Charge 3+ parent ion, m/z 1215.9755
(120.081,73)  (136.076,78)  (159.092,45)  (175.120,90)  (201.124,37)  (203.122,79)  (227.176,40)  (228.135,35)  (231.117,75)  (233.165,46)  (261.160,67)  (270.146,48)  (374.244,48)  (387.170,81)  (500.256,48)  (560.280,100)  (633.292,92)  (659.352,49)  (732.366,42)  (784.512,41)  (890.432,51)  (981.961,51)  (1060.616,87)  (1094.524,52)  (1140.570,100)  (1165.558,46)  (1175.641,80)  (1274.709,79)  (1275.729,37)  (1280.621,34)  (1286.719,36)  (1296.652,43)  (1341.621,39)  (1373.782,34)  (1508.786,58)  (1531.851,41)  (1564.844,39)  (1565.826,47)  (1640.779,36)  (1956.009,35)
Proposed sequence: MVSSIIDSLEILFNKGETHSAVVDFEALNVIVR
Reliability: highly likely
Modified residues: none | Chemical formula: C163H265N41O51S | Monoisotopic mass: 3644.9124 Da | Share of listed intensity explained: 42% | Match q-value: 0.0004 | Species: Homo sapiens | Neutral mass: 3644.905 Da
Peak assignments:
y(1) 175.120
y(9) 1060.616
b(4)-H2O 387.170
y(10) 1175.641
y(11) 1274.709
a(2) 203.122
b(2) 231.117
immonium F 120.081
b(5)-H2O 500.256
internal-ILF 374.244
y(14) 1531.851
y(7) 784.512
y(28)²⁺ 1564.844
y(18) 1956.009
y(12) 1373.782

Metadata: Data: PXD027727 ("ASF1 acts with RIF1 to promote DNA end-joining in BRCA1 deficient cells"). The sample comes from Homo sapiens. Sample details: strain: HEK293T; material: cells; genotype: SFB tag knock-in at endogenous RIF1 N-terminus; treatment: bait: SFB-RIF1; extract: soluble fraction, tandem affinity purification. The protease here was trypsin. The instrument in this experiment was Q Exactive HF; ions were fragmented by HCD.